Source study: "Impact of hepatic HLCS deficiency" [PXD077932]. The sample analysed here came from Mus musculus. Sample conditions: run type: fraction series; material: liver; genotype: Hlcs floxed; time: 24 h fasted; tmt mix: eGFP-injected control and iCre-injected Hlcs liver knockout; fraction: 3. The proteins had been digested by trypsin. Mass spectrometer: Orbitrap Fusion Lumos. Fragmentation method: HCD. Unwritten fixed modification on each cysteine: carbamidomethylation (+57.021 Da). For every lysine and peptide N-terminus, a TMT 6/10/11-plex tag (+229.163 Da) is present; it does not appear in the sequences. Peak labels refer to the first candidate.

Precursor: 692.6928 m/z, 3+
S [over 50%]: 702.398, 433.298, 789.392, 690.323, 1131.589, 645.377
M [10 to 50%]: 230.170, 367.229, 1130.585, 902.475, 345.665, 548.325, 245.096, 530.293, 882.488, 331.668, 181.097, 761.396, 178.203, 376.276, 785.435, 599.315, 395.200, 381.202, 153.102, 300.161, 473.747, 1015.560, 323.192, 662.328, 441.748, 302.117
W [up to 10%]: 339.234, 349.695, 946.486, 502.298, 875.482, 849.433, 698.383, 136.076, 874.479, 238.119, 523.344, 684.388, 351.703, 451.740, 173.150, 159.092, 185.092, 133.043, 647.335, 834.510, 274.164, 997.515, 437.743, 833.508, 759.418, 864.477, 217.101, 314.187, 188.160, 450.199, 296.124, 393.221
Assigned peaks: 133.043 C(cam) immonium, 136.076 Y immonium, 217.101 internal PM[+15.9949]-28, 230.170 cleaved tag, 245.096 internal PM[+15.9949], 302.117 internal PM[+15.9949]G, 314.187 y4-18^2, 323.192 y4^2, 339.234 a1, 345.665 b3^2, 351.703 y5^2, 367.229 b1, 376.276 y1, 395.200 b4^2, 433.298 y2, 441.748 y7-64^2, 451.740 b5^2, 473.747 y7^2, 502.298 a2, 530.293 b2, 548.325 y3, 645.377 y4, 662.328 a3, 684.388 y5-18, 690.323 b3, 702.398 y5, 761.396 a4, 785.435 y6-64, 789.392 b4, 849.433 y6, 874.479 a5, 882.488 y7-64, 902.475 b5, 946.486 y7, 997.515 y8-64, 1015.560 b6, 1130.585 b7, 1131.589 b7+i
Top hit: HYCVILDPM[+15.9949]GPDGK
Certainty: 0.99
Precursor error: -1.0 ppm | Bond coverage: 13 of 13 | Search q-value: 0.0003 | Taxon: Mus musculus | Observed mass: 2075.057 Da | Order not fixed by the main ion series: none